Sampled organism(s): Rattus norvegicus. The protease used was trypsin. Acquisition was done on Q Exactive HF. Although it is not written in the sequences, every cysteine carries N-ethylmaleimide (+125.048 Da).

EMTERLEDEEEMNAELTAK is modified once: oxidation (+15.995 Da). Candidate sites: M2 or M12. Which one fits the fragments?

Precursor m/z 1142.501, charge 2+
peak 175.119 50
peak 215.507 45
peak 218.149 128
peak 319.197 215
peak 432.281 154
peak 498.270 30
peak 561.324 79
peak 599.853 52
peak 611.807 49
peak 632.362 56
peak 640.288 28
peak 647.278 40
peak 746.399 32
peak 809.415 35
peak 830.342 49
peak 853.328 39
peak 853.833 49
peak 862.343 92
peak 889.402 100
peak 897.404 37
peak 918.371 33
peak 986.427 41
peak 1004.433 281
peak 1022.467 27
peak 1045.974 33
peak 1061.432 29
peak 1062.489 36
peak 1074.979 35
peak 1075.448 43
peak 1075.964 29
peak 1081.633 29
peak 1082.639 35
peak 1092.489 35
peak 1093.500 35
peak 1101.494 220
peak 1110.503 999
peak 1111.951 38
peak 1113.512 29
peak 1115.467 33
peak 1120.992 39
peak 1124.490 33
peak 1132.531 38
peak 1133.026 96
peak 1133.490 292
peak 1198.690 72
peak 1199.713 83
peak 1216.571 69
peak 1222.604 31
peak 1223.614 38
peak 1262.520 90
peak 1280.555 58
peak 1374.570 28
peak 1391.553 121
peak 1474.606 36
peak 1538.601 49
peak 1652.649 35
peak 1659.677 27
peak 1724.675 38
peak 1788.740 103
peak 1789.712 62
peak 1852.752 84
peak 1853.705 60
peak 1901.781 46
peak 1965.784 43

It is on M12, making the peptide EMTERLEDEEEM(ox)NAELTAK. The observation of b8 at 1004.433, b10 at 1262.520 and b11 at 1391.553 is consistent with M12 and inconsistent with M2.

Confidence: 0.99
Assignments:
218.149	y2
319.197	y3
432.281	y4
561.324	y5
632.362	y6
746.399	y7
1022.467	y9
1280.555	y11
897.404	y15²⁺
647.278	b5
889.402	b7
1004.433	b8
1133.490	b9
1262.520	b10
1391.553	b11
1538.601	b12
1652.649	b13
862.343	b14²⁺
1852.752	b15
1965.784	b16
1216.571	y11-CH4SO
986.427	b8-H2O
1115.467	b9-H2O
1474.606	b12-CH4SO
1659.677	b14-CH4SO
853.328	b14-H2O²⁺
853.833	b14-NH3²⁺
1110.503	p-CH4SO²⁺